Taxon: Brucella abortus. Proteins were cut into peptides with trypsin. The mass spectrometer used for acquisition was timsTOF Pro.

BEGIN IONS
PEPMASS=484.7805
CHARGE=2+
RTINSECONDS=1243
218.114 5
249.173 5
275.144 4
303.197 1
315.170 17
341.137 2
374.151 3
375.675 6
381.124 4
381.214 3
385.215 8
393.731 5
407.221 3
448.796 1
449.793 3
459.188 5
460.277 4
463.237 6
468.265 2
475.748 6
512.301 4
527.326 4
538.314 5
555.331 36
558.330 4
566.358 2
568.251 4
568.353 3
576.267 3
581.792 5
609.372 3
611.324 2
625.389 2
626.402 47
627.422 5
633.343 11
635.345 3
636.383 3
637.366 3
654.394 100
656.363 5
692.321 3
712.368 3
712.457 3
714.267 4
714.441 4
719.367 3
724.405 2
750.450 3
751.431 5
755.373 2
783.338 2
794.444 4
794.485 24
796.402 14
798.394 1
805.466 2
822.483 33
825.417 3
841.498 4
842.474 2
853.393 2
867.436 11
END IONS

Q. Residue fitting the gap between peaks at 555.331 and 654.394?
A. Observed difference: 99.063. Matching residue: valine (V). Residue mass: 99.068.

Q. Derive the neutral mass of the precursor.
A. Result 967.546 Da; calc: (m/z − 1.00728) × 2.

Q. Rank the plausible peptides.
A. RVEVAVPAQ
Confidence in the match: confident

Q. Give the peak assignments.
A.
* 218.11 = y_2
* 315.17 = y_3
* 385.22 = b_3
* 555.33 = b_5
* 626.40 = a_6
* 636.38 = b_6-H2O
* 637.37 = b_6-NH3
* 654.39 = b_6
* 794.44 = y_8-H2O
* 794.49 = a_8
* 805.47 = b_8-NH3
* 822.48 = b_8
Likely interfering peptide: TAYGIC[Carbamidomethyl]GVK (2+, m/z 484.75): y_4 463.24, y_6 633.34, y_7 796.40, y_8 867.44